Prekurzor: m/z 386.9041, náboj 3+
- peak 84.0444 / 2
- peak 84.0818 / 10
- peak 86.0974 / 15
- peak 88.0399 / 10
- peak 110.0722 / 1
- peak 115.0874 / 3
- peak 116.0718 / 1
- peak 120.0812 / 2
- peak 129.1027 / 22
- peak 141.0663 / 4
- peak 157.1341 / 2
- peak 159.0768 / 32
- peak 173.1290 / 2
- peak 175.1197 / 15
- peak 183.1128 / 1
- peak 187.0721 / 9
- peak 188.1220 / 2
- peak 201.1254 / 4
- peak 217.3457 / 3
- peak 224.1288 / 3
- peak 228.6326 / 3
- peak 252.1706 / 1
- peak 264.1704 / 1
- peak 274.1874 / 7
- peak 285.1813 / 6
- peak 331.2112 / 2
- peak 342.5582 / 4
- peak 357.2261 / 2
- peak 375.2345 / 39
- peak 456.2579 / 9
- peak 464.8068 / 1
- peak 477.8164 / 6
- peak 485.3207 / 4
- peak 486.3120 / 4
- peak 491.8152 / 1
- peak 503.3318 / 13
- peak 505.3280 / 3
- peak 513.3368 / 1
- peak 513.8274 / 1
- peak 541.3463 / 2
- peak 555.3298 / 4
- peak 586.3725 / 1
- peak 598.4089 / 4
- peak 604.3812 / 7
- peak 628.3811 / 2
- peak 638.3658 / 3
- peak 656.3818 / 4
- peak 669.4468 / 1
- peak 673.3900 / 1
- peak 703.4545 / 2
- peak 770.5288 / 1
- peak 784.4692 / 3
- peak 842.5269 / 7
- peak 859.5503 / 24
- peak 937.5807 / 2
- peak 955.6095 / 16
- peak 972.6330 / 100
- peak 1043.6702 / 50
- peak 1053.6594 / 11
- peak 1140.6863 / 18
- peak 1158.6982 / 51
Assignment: DAIRVTKTVR (prob. 99%)
Elemental formula: C49H91N17O15; Precursor error: +2.1 ppm; Source protein: WD repeat-containing protein 11 (WDR11, Q9BZH6); Position in protein: 348-357; Taxon: Homo sapiens; Precursor neutral mass: 1157.690 Da; Stretches of unproven order: none
Peak annotations:
972.63 y8
1158.70 prec
1043.67 y9
375.23 y3
159.08 a2
859.55 y7
955.61 y8-NH3
175.12 y1
86.10 L/I immonium
503.33 y4
84.08 K-NH3 immonium
88.04 a1
187.07 b2
456.26 b4
274.19 y2
842.53 y7-NH3
604.38 y5
477.82 y8-H2O 2+
656.38 b6
485.32 y4-H2O
555.33 b5
486.31 y4-NH3
201.13 int(VT)
228.63 b4 2+
784.47 b7
638.37 b6-H2O
357.23 y3-H2O
188.12 y3 2+
173.13 int(VT-CO)
628.38 a6
703.45 y6
513.83 y9-NH3 2+
513.34 y9-H2O 2+
586.37 y5-H2O
252.17 y4 2+
183.11 int(VT-H2O)

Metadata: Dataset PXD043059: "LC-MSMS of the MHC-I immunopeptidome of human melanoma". The material is from Homo sapiens. Conditions of this sample: extract: MHC class I immunoprecipitated peptides. Enzyme field: none; sample not digested. For these measurements the instrument was orbitrap.